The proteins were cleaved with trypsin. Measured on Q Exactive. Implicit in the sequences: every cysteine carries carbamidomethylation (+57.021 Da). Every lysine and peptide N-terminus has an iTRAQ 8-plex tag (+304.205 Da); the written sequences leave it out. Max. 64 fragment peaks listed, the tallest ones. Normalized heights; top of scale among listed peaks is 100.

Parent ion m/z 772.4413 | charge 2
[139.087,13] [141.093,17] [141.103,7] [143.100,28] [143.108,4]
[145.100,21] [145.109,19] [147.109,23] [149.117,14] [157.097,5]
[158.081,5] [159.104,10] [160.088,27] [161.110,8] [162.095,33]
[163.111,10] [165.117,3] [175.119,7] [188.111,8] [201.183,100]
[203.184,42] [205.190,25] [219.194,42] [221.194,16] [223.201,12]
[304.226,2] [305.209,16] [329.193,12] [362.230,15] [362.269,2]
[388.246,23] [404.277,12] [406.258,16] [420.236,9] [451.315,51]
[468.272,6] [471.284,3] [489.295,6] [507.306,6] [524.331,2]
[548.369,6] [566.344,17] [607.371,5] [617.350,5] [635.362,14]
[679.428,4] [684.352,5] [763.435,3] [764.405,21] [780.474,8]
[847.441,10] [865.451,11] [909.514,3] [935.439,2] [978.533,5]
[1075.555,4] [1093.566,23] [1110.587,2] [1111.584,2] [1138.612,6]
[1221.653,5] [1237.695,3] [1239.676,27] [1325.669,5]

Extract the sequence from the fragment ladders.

At charge 2+, a precursor m/z of 772.4413 gives a neutral mass of 1542.868 Da.

For the y series, read from the C-terminus and start from water plus a proton (19.018):
y1 451.315: +432.297 = K(+304.21)
y2 566.344: +115.029 = D
y3 679.428: +113.084 = L/I
y4 780.474: +101.046 = T
y5 909.514: +129.040 = E
y7 1138.612: +229.098 = a gap that may be Q + T (this step gives no order)
Spacing between the final y ion and MH+: 405.26 = T with the terminal +304.21

The b-ion series, read from the N-terminus, with a start of 1.007 (one proton):
b1 406.258: +405.251 = T with the terminal +304.21
b2 507.306: +101.048 = T
b3 635.362: +128.056 = Q
b4 764.405: +129.043 = E
b5 865.451: +101.046 = T
b6 978.533: +113.082 = L/I
b7 1093.566: +115.033 = D
Going from the last b ion to the whole peptide (MH+ minus water): 432.30 = K(+304.21)

The spectrum is assigned to TTQETIDK, calculated mass 1542.871 Da. The masses do not tell L from I, so that choice is not read from the ladders.

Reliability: 0.99
Marked peaks:
ion	m/z
y1	451.315
y2	566.344
y3	679.428
y4	780.474
y5	909.514
y7	1138.612
b1	406.258
b2	507.306
b3	635.362
b4	764.405
b5	865.451
b6	978.533
b7	1093.566
b2-H2O	489.295
b3-H2O	617.350
b5-H2O	847.441
b7-H2O	1075.555
a3	607.371
p-H2O(2+)	763.435
whole tag	305.209